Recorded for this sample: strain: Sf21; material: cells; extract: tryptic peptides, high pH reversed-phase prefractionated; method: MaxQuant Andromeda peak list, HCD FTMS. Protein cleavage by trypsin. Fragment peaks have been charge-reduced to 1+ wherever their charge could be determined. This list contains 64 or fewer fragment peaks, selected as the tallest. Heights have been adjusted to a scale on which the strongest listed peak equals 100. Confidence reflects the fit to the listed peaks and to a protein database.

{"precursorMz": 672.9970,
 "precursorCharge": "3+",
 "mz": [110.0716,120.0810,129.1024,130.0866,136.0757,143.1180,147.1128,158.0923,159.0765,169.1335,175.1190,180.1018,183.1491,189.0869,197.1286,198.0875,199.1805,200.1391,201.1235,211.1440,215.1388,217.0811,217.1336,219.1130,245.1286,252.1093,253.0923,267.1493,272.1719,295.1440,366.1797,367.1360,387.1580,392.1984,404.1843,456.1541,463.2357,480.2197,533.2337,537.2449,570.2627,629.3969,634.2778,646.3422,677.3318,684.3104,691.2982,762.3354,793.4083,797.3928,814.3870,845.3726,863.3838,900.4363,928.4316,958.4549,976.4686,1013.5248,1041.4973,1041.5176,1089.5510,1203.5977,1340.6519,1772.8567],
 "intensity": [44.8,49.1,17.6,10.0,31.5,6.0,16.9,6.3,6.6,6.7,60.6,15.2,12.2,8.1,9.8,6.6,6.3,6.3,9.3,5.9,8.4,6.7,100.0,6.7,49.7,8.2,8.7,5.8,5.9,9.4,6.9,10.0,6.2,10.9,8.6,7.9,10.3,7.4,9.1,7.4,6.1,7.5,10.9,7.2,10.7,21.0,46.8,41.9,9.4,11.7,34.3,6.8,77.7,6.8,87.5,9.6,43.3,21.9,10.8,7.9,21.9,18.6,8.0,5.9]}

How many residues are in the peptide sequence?
A total of 18 residues.

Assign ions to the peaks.
217.1336  a2
928.4316  b8
863.3838  y8
175.1190  y1
245.1286  b2
120.0810  Imm-F
691.2982  y6
110.0716  Imm-H
976.4686  y9
762.3354  y7
814.3870  b7
1013.5248  a9
1089.5510  y10
1203.5977  y11
634.2778  y5
392.1984  b3
677.3318  b6
463.2357  b4
367.1360  int. DHN
197.1286  int. LT-H2O
958.4549  y9-H2O
295.1440  int. FF
533.2337  y4
253.0923  int. DH
404.1843  y3
215.1388  int. LT
252.1093  int. HN
1340.6519  y12
1041.5176  b9
480.2197  y9-NH3++
366.1797  int. FFA
900.4363  a8
845.3726  y8-H2O
219.1130  int. FA
159.0765  int. GT
158.0923  y1-NH3
387.1580  y3-NH3
1772.8567  y16
267.1493  int. FF-CO

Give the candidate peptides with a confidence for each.
PFFAVDHNLLTAGTENDR, probability 99%